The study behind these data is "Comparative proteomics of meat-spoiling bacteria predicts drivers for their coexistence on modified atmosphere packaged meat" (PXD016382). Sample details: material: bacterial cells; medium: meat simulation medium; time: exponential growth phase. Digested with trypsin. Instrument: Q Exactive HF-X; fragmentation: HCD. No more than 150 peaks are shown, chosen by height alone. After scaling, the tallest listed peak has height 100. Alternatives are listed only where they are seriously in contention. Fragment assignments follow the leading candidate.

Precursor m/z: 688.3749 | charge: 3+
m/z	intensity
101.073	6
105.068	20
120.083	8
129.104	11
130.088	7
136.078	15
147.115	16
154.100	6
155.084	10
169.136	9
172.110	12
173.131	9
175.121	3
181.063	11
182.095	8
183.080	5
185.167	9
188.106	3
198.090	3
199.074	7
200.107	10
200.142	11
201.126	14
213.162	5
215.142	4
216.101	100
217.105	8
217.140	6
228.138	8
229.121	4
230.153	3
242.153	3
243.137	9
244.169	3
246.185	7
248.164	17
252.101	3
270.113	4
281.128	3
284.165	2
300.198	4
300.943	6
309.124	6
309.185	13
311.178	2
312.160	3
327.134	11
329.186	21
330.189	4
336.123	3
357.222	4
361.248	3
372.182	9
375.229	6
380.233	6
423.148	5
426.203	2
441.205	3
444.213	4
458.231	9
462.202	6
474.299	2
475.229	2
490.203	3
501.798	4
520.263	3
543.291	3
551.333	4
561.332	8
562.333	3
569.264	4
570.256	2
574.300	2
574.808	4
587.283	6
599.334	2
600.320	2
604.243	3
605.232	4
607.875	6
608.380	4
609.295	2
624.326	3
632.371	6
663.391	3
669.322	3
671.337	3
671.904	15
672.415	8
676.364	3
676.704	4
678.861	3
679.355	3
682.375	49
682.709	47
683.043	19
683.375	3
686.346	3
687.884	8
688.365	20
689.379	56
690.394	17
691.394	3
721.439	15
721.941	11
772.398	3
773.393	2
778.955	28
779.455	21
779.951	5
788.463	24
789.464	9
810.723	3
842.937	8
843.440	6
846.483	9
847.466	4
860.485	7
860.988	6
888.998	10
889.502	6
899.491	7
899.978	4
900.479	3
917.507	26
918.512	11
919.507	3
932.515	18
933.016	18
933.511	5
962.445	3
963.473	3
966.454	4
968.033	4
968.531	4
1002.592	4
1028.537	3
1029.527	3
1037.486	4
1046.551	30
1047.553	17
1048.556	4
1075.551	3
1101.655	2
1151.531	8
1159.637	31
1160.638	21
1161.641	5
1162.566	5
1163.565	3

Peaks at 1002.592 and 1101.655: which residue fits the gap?
The match is valine (V): gap 99.063, residue mass 99.068.

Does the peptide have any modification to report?
Negative.

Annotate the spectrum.
147.115 (y1 +K), 248.164 (y2 +T), 361.248 (y3 +I), 846.483 (y8), 1002.592 (y9 +R), 501.798 (y9++), 1101.655 (y10 +V), 551.333 (y10++), 607.875 (y11++ +L), 671.904 (y12++ +Q), 721.439 (y13++ +V), 778.955 (y14++ +D), 860.485 (y15++ +Y), 888.998 (y16++ +G), 932.515 (y17++ +S), 968.033 (y18++ +A), 200.107 (b2 +QA), 129.104 (y1-H2O), 130.088 (y1-NH3), 230.153 (y2-H2O), 663.391 (y12-NH3++), 182.095 (b2-H2O), 183.080 (b2-NH3), 270.113 (b3-NH3), 327.134 (b4-NH3), 490.203 (b5-NH3), 604.243 (b6-H2O), 605.232 (b6-NH3), 600.320 (b11-H2O++), 842.937 (b16-H2O++), 899.978 (b17-NH3++), 101.073 (a1), 172.110 (a2), 682.375 (precursor-H2O+++), 198.090 (ASG-H2O internal), 216.101 (ASG internal), 242.153 (GAI internal), 336.123 (GYD internal), 136.078 (immonium Y), 217.105 (ASG internal M+1), 608.380 (y11++ M+1), 682.709 (precursor-H2O+++ M+1), 683.043 (precursor-H2O+++ M+2), 683.375 (precursor-H2O+++ M+3), 721.941 (y13++ M+1), 779.455 (y14++ M+1), 779.951 (y14++ M+2), 843.440 (b16-H2O++ M+1), 860.988 (y15++ M+1), 889.502 (y16++ M+1), 900.479 (b17-NH3++ M+1), 933.016 (y17++ M+1), 933.511 (y17++ M+2), 968.531 (y18++ M+1)

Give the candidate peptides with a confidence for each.
QASGYDVQLVRPPYGAITK
Chance of being right: 90%
Other candidates: nothing close

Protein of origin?
NodB homology domain-containing protein (CKN69_08305, A0A5F0MEI6, Carnobacterium divergens), residues 343 to 361; the same sequence is also encoded elsewhere (other genes: 1).

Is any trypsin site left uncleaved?
Missed cleavages: none.